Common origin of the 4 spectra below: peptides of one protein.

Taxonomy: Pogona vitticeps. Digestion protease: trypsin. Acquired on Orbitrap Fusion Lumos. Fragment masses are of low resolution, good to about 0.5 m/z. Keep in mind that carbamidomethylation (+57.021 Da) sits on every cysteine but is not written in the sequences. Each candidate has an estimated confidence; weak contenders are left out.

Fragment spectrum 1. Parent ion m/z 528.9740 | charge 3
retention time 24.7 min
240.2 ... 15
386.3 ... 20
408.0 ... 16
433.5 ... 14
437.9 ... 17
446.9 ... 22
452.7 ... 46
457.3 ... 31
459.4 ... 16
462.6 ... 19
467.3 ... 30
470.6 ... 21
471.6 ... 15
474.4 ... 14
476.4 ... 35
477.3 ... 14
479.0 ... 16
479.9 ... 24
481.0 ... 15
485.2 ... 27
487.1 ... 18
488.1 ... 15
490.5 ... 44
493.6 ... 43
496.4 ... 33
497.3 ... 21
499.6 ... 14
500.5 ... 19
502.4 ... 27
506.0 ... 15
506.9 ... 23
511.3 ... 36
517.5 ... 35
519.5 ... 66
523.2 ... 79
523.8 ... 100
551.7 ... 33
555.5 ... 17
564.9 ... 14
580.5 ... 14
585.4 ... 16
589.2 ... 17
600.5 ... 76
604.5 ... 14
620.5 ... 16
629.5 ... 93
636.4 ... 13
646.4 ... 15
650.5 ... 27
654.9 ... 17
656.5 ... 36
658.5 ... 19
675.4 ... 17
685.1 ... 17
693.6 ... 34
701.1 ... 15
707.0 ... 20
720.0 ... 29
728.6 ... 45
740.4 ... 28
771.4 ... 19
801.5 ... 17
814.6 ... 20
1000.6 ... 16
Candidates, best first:
  KAKPSASTSAAKPAAAK (99%)
Assigned peaks:
240.2 ... 15 ?
386.3 ... 20 b8 2+
408.0 ... 16 y9 2+
433.5 ... 14 ?
437.9 ... 17 ?
446.9 ... 22 ?
452.7 ... 46 ?
457.3 ... 31 y5
459.4 ... 16 ?
462.6 ... 19 ?
467.3 ... 30 ?
470.6 ... 21 ?
471.6 ... 15 ?
474.4 ... 14 ?
476.4 ... 35 ?
477.3 ... 14 ?
479.0 ... 16 ?
479.9 ... 24 ?
481.0 ... 15 ?
485.2 ... 27 ?
487.1 ... 18 ?
488.1 ... 15 ?
490.5 ... 44 ?
493.6 ... 43 ?
496.4 ... 33 ?
497.3 ... 21 ?
499.6 ... 14 ?
500.5 ... 19 ?
502.4 ... 27 ?
506.0 ... 15 ?
506.9 ... 23 ?
511.3 ... 36 ?
517.5 ... 35 ?
519.5 ... 66 ?
523.2 ... 79 p-H2O 3+
523.8 ... 100 ?
551.7 ... 33 ?
555.5 ... 17 ?
564.9 ... 14 b12 2+
580.5 ... 14 ?
585.4 ... 16 y6
589.2 ... 17 ?
600.5 ... 76 ?
604.5 ... 14 b13-H2O 2+
620.5 ... 16 ?
629.5 ... 93 y14 2+
636.4 ... 13 ?
646.4 ... 15 ?
650.5 ... 27 ?
654.9 ... 17 ?
656.5 ... 36 y7
658.5 ... 19 ?
675.4 ... 17 ?
685.1 ... 17 ?
693.6 ... 34 y15 2+
701.1 ... 15 ?
707.0 ... 20 ?
720.0 ... 29 b16 2+ or y16-H2O 2+
728.6 ... 45 ?
740.4 ... 28 ?
771.4 ... 19 b8
801.5 ... 17 ?
814.6 ... 20 y9
1000.6 ... 16 b11

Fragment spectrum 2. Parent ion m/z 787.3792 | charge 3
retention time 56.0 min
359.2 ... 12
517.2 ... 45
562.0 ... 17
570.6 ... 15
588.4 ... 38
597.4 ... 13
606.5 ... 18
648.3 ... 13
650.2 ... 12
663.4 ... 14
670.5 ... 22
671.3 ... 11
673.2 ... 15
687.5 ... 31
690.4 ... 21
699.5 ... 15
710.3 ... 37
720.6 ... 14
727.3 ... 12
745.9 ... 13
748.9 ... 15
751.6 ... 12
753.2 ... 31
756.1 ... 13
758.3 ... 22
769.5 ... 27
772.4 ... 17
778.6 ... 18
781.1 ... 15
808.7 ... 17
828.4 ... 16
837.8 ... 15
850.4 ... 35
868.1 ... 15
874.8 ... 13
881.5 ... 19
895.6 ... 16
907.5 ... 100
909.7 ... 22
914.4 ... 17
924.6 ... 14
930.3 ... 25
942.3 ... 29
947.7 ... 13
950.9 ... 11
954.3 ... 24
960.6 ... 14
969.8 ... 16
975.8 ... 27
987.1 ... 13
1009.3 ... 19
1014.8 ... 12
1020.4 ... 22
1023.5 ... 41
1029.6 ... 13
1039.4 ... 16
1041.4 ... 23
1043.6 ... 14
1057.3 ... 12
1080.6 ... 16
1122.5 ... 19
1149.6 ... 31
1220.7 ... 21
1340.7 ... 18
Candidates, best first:
  SHNQGGEPFSVAELGYVAGTSPR (99%)
Assigned peaks:
359.2 ... 12 y3
517.2 ... 45 y5
562.0 ... 17 ?
570.6 ... 15 ?
588.4 ... 38 y6
597.4 ... 13 b12-H2O 2+
606.5 ... 18 b12 2+
648.3 ... 13 ?
650.2 ... 12 ?
663.4 ... 14 ?
670.5 ... 22 ?
671.3 ... 11 ?
673.2 ... 15 ?
687.5 ... 31 y7
690.4 ... 21 ?
699.5 ... 15 ?
710.3 ... 37 b7
720.6 ... 14 ?
727.3 ... 12 ?
745.9 ... 13 ?
748.9 ... 15 ?
751.6 ... 12 ?
753.2 ... 31 ?
756.1 ... 13 b15 2+
758.3 ... 22 ?
769.5 ... 27 ?
772.4 ... 17 ?
778.6 ... 18 ?
781.1 ... 15 ?
808.7 ... 17 ?
828.4 ... 16 b16-H2O 2+
837.8 ... 15 ?
850.4 ... 35 y8
868.1 ... 15 ?
874.8 ... 13 ?
881.5 ... 19 ?
895.6 ... 16 ?
907.5 ... 100 y9
909.7 ... 22 ?
914.4 ... 17 ?
924.6 ... 14 ?
930.3 ... 25 ?
942.3 ... 29 ?
947.7 ... 13 y19 2+
950.9 ... 11 ?
954.3 ... 24 ?
960.6 ... 14 ?
969.8 ... 16 ?
975.8 ... 27 ?
987.1 ... 13 ?
1009.3 ... 19 ?
1014.8 ... 12 ?
1020.4 ... 22 ?
1023.5 ... 41 b10-H2O
1029.6 ... 13 ?
1039.4 ... 16 ?
1041.4 ... 23 b10
1043.6 ... 14 ?
1057.3 ... 12 ?
1080.6 ... 16 ?
1122.5 ... 19 b11-H2O
1149.6 ... 31 y11
1220.7 ... 21 y12
1340.7 ... 18 b13

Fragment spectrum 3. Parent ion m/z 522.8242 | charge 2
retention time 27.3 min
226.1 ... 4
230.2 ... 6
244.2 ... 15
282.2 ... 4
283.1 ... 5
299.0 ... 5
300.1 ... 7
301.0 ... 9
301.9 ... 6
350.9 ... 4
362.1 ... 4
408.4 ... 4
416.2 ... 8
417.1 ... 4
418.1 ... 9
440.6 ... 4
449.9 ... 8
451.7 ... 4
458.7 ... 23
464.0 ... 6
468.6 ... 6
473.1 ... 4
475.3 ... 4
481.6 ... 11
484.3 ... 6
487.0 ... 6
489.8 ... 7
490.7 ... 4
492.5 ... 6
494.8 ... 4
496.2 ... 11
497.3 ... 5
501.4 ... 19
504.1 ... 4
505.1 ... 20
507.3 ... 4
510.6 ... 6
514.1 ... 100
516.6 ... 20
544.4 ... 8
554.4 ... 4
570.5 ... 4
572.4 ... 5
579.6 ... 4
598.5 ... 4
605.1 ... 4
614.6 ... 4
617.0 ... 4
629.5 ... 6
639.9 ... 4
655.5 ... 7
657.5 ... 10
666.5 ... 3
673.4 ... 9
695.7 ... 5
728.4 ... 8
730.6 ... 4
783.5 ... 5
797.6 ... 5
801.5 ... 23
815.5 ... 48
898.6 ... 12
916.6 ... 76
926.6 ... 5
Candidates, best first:
  KTSALKTAPK (99%)
Assigned peaks:
226.1 ... 4 ?
230.2 ... 6 b2
244.2 ... 15 y2
282.2 ... 4 ?
283.1 ... 5 ?
299.0 ... 5 ?
300.1 ... 7 ?
301.0 ... 9 ?
301.9 ... 6 ?
350.9 ... 4 ?
362.1 ... 4 ?
408.4 ... 4 ?
416.2 ... 8 y4
417.1 ... 4 ?
418.1 ... 9 ?
440.6 ... 4 ?
449.9 ... 8 ?
451.7 ... 4 ?
458.7 ... 23 y9 2+
464.0 ... 6 ?
468.6 ... 6 ?
473.1 ... 4 ?
475.3 ... 4 ?
481.6 ... 11 ?
484.3 ... 6 b5-NH3
487.0 ... 6 ?
489.8 ... 7 ?
490.7 ... 4 ?
492.5 ... 6 ?
494.8 ... 4 ?
496.2 ... 11 ?
497.3 ... 5 ?
501.4 ... 19 b5
504.1 ... 4 ?
505.1 ... 20 ?
507.3 ... 4 ?
510.6 ... 6 ?
514.1 ... 100 p-H2O 2+
516.6 ... 20 ?
544.4 ... 8 y5
554.4 ... 4 ?
570.5 ... 4 ?
572.4 ... 5 ?
579.6 ... 4 ?
598.5 ... 4 ?
605.1 ... 4 ?
614.6 ... 4 ?
617.0 ... 4 ?
629.5 ... 6 b6
639.9 ... 4 ?
655.5 ... 7 ?
657.5 ... 10 y6
666.5 ... 3 ?
673.4 ... 9 ?
695.7 ... 5 ?
728.4 ... 8 y7
730.6 ... 4 b7
783.5 ... 5 b8-H2O
797.6 ... 5 y8-H2O
801.5 ... 23 b8
815.5 ... 48 y8
898.6 ... 12 b9
916.6 ... 76 y9
926.6 ... 5 ?

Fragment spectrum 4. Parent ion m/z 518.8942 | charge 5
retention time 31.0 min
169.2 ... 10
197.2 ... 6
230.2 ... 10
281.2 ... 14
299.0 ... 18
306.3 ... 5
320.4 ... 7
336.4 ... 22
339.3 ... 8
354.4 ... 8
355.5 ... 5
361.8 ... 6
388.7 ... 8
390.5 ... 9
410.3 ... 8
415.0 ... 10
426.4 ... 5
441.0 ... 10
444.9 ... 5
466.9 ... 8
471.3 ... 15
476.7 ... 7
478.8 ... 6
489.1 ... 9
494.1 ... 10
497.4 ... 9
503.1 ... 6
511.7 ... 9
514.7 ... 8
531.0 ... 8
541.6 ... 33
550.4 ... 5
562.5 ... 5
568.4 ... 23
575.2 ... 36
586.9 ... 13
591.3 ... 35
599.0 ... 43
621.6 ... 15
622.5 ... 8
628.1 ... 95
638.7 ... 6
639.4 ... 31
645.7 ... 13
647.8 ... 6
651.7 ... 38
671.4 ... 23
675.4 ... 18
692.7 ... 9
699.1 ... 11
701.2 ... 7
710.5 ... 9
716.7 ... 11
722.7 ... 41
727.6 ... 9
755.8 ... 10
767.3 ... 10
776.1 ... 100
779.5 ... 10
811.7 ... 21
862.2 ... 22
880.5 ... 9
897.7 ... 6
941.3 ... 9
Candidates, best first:
  TKPVAAAASATAPAKRPASATPGQNKK (99%)
Assigned peaks:
169.2 ... 10 ?
197.2 ... 6 ?
230.2 ... 10 b2
281.2 ... 14 ?
299.0 ... 18 ?
306.3 ... 5 ?
320.4 ... 7 b7 2+
336.4 ... 22 y6 2+
339.3 ... 8 ?
354.4 ... 8 ?
355.5 ... 5 ?
361.8 ... 6 ?
388.7 ... 8 ?
390.5 ... 9 ?
410.3 ... 8 ?
415.0 ... 10 ?
426.4 ... 5 b4
441.0 ... 10 ?
444.9 ... 5 ?
466.9 ... 8 ?
471.3 ... 15 ?
476.7 ... 7 ?
478.8 ... 6 ?
489.1 ... 9 ?
494.1 ... 10 ?
497.4 ... 9 b5
503.1 ... 6 ?
511.7 ... 9 ?
514.7 ... 8 ?
531.0 ... 8 b17 3+
541.6 ... 33 y16 3+
550.4 ... 5 b6-H2O
562.5 ... 5 ?
568.4 ... 23 b6
575.2 ... 36 y17 3+
586.9 ... 13 ?
591.3 ... 35 ?
599.0 ... 43 y18 3+
621.6 ... 15 ?
622.5 ... 8 ?
628.1 ... 95 y19 3+ or y12 2+
638.7 ... 6 ?
639.4 ... 31 b7
645.7 ... 13 ?
647.8 ... 6 ?
651.7 ... 38 y20 3+
671.4 ... 23 y6
675.4 ... 18 y21 3+
692.7 ... 9 ?
699.1 ... 11 y22 3+
701.2 ... 7 ?
710.5 ... 9 b8
716.7 ... 11 ?
722.7 ... 41 y23 3+
727.6 ... 9 y14 2+
755.8 ... 10 y24 3+
767.3 ... 10 ?
776.1 ... 100 y15 2+
779.5 ... 10 b9-H2O
811.7 ... 21 y16 2+
862.2 ... 22 y17 2+
880.5 ... 9 ?
897.7 ... 6 y18 2+
941.3 ... 9 y19 2+

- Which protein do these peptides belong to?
  Microtubule-associated protein (LOC110082539, A0ABM5GME4).